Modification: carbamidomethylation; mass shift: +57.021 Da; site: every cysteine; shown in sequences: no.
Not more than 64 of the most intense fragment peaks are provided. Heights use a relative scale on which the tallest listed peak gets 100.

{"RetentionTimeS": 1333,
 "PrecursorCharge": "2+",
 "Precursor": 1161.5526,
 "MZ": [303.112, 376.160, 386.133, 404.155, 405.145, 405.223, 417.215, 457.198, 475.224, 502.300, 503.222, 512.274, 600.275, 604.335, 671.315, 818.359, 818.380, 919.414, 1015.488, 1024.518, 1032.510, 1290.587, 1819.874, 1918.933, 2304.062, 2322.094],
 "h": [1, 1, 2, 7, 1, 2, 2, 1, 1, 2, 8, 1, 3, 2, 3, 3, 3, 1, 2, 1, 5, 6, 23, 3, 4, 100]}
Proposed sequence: GW[Dioxidation]QVPAFTLPANCQDTVVMR
Reliability: 0.40
Also possible: something else - 0.60
Explained peaks: a3 at 376.160, b3 at 404.155, y3 at 405.223, b4 at 503.222, b5 at 600.275, b6 at 671.315, b7 at 818.380, b9-NH3 at 1015.488, b9 at 1032.510, y11 at 1290.587, y16 at 1819.874, y17 at 1918.933, precursor at 2322.094

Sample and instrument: This one is from Akkermansia muciniphila ATCC BAA-835. Proteolysis was carried out with trypsin. Mass spectrometer used: timsTOF Pro.